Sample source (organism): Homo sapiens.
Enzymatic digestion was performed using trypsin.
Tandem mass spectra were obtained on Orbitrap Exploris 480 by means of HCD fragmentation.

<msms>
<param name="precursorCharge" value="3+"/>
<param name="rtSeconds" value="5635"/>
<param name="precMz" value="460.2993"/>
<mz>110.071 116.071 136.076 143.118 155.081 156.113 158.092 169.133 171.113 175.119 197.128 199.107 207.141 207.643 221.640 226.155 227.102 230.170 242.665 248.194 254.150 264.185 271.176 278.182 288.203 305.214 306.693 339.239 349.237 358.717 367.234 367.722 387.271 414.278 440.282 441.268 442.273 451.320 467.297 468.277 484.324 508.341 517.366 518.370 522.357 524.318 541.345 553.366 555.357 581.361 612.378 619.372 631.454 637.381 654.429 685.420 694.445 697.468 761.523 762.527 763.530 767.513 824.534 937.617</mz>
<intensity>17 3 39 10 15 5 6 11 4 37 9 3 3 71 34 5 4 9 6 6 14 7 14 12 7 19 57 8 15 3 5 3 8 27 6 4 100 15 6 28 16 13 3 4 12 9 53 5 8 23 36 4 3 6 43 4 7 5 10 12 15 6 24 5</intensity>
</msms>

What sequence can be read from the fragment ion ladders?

The neutral mass of the precursor (m/z 460.2993, 3+) is 1377.876 Da.

Stepping through the y ions from the C-terminus, beginning from water plus a proton (19.018):
y1 175.119: +156.101 = R
y2 288.203: +113.084 = L/I
y3 387.271: +99.068 = V
y4 484.324: +97.053 = P
y5 541.345: +57.021 = G
y6 654.429: +113.084 = L/I
y7 767.513: +113.084 = L/I
y8 824.534: +57.021 = G
y9 937.617: +113.083 = L/I
Gap between the last y ion and the whole peptide (MH+): 441.27 = H with the terminal +304.21

In the b series, reading runs from the N-terminus and begins at a proton (1.007):
b1 442.273: +441.266 = H with the terminal +304.21
b2 555.357: +113.084 = L/I
b3 612.378: +57.021 = G

Record: peptide [TMTpro]-HLGILGPVIR, matched; mass 1377.878 Da, calculated. Note that the steps do not separate L from I.

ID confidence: confident
Labelled peaks:
175.119: y1
288.203: y2
387.271: y3
484.324: y4
242.665: y4(2+)
541.345: y5
271.176: y5(2+)
654.429: y6
767.513: y7
824.534: y8
937.617: y9
442.273: b1
221.640: b1(2+)
555.357: b2
278.182: b2(2+)
612.378: b3
306.693: b3(2+)
158.092: y1-NH3
467.297: y4-NH3
524.318: y5-NH3
414.278: a1
143.118: int. LG-CO
155.081: int. GP
169.133: int. PV-CO
171.113: int. LG
197.128: int. PV
254.150: int. GPV
367.234: int. LGPV
110.071: imm(H)
305.214: intact tag